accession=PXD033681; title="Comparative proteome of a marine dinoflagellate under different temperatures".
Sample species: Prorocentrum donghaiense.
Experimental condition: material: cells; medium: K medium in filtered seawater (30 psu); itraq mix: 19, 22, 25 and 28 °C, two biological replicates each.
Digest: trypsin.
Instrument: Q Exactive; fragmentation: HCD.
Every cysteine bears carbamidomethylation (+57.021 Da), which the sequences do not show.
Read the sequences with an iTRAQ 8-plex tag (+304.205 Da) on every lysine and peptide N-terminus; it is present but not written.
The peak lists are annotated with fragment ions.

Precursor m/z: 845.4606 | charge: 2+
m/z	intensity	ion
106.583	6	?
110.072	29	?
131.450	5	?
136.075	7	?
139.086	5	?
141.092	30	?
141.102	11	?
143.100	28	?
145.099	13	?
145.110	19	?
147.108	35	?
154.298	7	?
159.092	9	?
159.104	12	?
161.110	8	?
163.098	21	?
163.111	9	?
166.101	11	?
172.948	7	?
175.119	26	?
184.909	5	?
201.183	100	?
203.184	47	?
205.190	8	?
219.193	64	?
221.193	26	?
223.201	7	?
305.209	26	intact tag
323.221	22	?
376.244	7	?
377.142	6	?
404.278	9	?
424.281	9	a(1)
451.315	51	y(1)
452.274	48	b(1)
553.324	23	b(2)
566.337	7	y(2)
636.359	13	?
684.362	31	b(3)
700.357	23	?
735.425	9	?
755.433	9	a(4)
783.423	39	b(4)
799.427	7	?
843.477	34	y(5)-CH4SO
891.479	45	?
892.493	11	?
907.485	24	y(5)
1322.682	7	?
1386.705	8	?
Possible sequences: {"FTMVPPM(+15.99)DK": "tentative", "FTM(+15.99)VPPMDK": "tentative"}
The doubt is over which residue is modified.
Neutral mass: 1688.907 Da